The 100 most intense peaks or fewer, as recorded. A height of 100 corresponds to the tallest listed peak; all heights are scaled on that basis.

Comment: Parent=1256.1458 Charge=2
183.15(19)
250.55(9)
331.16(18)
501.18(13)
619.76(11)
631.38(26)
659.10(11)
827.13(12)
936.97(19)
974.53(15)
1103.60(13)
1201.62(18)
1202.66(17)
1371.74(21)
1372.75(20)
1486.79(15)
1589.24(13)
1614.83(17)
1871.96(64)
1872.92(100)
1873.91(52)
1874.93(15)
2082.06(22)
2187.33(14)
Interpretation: VTTGAPIPC[+57.0215]GADAVVQVEDTELIR 0.90
PTMs: carbamidomethylation on C9
Elemental formula: C107H179N29O38S
Calculated mass: 2510.2687 Da
Mass error: +3.3 ppm
Bonds covered: 8 of 23
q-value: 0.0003
From protein: Gephyrin (Gphn, Q8BUV3)
Species: Mus musculus
Observed mass: 2510.277 Da
Residues whose order the peaks leave open: V1-A5, P6-I7, P8-C9, G10-A11, A13-V14, V15-Q16, V17-D19, T20-R24
Assigned peaks: 331.16 [int(TTGA)]; 501.18 [int(PC[+57.0215]GAD)]; 631.38 [y5+]; 974.53 [y8+]; 1201.62 [y10+]; 1371.74 [y12+]; 1372.75 [y12+ iso1]; 1486.79 [y13+]; 1614.83 [y15+]; 1871.96 [y17+]; 2082.06 [y19+]

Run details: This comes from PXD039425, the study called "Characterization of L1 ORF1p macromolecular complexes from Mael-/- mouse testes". The sample is from Mus musculus. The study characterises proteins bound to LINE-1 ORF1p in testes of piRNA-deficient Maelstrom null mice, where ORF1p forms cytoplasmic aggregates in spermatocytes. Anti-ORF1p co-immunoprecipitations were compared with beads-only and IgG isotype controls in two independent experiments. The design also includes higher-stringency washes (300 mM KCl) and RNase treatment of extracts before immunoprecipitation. Recorded for this sample: strain: C57BL/6; material: testis extract; genotype: Mael knockout; time: 3 months of age; treatment: anti-ORF1p immunoprecipitation; rnase treatment: none. Proteins were subjected to digestion with trypsin. Instrument: Q Exactive; fragmentation: HCD.